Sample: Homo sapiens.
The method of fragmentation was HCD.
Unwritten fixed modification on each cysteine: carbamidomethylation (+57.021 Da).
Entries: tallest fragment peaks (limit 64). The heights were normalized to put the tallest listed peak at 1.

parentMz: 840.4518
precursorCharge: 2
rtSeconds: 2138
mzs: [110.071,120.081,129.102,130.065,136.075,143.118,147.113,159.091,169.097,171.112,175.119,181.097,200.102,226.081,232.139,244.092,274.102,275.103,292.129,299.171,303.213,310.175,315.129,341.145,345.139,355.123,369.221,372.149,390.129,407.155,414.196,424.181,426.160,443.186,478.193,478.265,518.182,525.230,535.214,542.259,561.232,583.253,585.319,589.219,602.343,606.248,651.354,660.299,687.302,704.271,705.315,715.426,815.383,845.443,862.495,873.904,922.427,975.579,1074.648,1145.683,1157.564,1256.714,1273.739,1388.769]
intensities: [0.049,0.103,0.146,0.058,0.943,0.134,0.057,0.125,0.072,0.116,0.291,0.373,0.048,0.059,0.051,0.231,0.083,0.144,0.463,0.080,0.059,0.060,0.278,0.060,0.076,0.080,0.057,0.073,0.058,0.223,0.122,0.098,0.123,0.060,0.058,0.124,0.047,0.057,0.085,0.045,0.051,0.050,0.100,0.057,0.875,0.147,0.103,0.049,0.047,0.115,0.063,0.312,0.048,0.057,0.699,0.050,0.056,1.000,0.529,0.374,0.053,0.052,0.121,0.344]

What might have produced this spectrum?
- YQDQAVLFIPAMKR, 99%

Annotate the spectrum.
mz,ion
120.081,imm(F)
136.075,imm(Y)
143.118,int AV-28
169.097,int PA
171.112,int AV
175.119,y(1)
200.102,int QA
244.092,int QD
275.103,b(2)-17
292.129,b(2)
299.171,int QAV
303.213,y(2)
315.129,int DQA
372.149,int QDQ
390.129,b(3)-17
407.155,b(3)
414.196,int DQAV
443.186,int QDQA
518.182,b(4)-17
535.214,b(4)
585.319,y(5)-17
589.219,b(5)-17
602.343,y(5)
606.248,b(5)
687.302,b(6)-18
705.315,b(6)
715.426,y(6)
862.495,y(7)
975.579,y(8)
1074.648,y(9)
1145.683,y(10)
1256.714,y(11)-17
1273.739,y(11)
1388.769,y(12)

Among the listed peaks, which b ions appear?
b2, b3, b4, b5 and b6.

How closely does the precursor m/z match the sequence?
A theoretical m/z of 840.4505 puts the error at +1.5 ppm.

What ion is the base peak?
The peak at m/z 975.579 is the ion y(8), which here means the last 8 residues (LFIPAMKR), charge 1+.